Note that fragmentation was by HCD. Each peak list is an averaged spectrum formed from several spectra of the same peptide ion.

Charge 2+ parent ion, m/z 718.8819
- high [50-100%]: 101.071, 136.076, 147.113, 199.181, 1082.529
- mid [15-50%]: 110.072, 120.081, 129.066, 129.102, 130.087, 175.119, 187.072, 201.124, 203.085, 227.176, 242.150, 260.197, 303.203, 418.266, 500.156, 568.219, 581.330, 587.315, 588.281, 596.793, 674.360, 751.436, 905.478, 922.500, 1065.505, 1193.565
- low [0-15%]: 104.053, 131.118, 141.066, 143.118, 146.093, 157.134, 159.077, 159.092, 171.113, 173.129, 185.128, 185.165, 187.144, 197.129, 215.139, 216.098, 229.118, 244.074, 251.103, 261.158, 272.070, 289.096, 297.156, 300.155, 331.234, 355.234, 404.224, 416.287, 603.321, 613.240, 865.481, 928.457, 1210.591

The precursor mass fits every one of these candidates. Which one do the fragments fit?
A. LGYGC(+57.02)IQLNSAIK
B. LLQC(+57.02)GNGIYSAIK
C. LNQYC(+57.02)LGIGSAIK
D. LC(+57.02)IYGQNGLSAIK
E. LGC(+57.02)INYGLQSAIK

B = LLQC(+57.02)GNGIYSAIK.

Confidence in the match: confident
Marked peaks: 199.181: a2+, 136.076: Imm-Y, 101.071: Imm-Q, 147.113: y1+, 1082.529: y10+, 129.102: y1-H2O+, 227.176: b2+, 581.330: y5+, 922.500: y9+, 596.793: y11-H2O++, 130.087: y1-NH3+, 418.266: y4+, 242.150: int LQ, 751.436: y7+, 1193.565: y11-NH3+, 1065.505: y10-NH3+, 260.197: y2+, 905.478: y9-NH3+, 355.234: b3+, 141.066: int SA-H2O, 1210.591: y11+, 331.234: y3+, 159.077: int SA, 143.118: int GI-CO, 171.113: int GI, 865.481: y8+, 251.103: int YS, 289.096: int QC(+57.02), 157.134: int AI-CO, 185.128: int AI